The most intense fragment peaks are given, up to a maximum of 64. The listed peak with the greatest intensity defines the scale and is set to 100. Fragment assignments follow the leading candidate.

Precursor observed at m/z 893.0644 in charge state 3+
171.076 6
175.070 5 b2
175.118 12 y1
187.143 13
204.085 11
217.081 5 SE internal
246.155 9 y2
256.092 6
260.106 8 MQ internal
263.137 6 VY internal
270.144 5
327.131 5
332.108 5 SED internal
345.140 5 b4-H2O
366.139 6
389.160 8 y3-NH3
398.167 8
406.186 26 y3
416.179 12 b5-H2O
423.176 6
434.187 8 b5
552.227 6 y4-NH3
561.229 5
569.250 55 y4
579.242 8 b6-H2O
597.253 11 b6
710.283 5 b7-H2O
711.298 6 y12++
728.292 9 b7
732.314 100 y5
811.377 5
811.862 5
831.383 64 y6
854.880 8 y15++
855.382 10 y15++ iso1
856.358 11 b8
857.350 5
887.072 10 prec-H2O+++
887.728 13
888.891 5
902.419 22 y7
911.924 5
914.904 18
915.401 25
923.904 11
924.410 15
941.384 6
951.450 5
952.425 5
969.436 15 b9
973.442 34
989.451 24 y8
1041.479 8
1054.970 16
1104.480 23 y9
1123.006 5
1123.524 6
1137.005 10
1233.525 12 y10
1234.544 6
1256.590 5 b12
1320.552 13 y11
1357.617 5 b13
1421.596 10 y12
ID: SSSTAYMQLSSLTSEDSAVYYC(+57.02)AR (0.99)
Modified residues: carbamidomethylation on C22 | Formula: C112H173N29O43S2 | Mass error: +1.1 ppm | Bond coverage: 18 of 23 | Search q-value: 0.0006 | Order taken from the database: S3-A5, S10-L12

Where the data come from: Organism of origin: Homo sapiens. The protease here was trypsin. Mass spectrometer: Orbitrap Fusion.